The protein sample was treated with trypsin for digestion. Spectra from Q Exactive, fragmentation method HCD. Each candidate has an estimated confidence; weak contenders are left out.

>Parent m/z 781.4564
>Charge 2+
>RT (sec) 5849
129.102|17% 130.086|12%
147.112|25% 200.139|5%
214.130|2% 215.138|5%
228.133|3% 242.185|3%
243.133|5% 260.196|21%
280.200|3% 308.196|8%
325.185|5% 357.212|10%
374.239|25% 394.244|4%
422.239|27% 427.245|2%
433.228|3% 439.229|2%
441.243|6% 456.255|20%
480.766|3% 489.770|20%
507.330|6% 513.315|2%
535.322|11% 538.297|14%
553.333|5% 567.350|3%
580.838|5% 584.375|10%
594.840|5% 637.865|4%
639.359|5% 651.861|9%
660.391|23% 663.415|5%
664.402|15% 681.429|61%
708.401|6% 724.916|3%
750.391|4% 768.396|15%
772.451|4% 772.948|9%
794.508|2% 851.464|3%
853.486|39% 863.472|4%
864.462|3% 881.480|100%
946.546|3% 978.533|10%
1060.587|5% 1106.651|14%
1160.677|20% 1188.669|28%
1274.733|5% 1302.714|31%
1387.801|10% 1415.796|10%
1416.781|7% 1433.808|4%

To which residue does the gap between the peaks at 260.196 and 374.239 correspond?
Between the peaks lies a gap of 114.043, matching asparagine (N), for which the residue mass is 114.043.

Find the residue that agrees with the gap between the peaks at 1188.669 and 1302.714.
The difference is 114.045, which corresponds to asparagine (N), residue mass 114.043.

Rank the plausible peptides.
IEGRPGASLPPLNLK
Probability correct: 99%

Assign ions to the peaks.
129.102 is y1-H2O; 130.086 is y1-NH3; 147.112 is y1; 200.139 is int. LN-CO; 214.130 is int. GR; 215.138 is a2; 228.133 is int. LN; 242.185 is y2-H2O; 243.133 is b2; 260.196 is y2; 308.196 is int. LPP; 325.185 is int. PLN; 357.212 is y3-NH3; 374.239 is y3; 422.239 is int. PPLN; 439.229 is b4-NH3; 441.243 is b9^2; 456.255 is b4; 480.766 is b10-H2O^2; 489.770 is b10^2; 535.322 is int. PPLNL; 538.297 is b11^2; 567.350 is y5-NH3; 584.375 is y5; 594.840 is b12^2; 651.861 is b13^2; 660.391 is y13^2; 664.402 is y6-NH3; 681.429 is y6; 708.401 is b14^2; 724.916 is y14^2; 750.391 is b8-H2O; 768.396 is b8; 772.451 is parent-H2O^2; 772.948 is parent-NH3^2; 794.508 is y7; 853.486 is a9; 863.472 is b9-H2O; 864.462 is b9-NH3; 881.480 is b9; 978.533 is b10; 1106.651 is y11; 1160.677 is a12; 1188.669 is b12; 1302.714 is b13; 1387.801 is a14; 1415.796 is b14

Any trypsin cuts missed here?
Zero missed sites.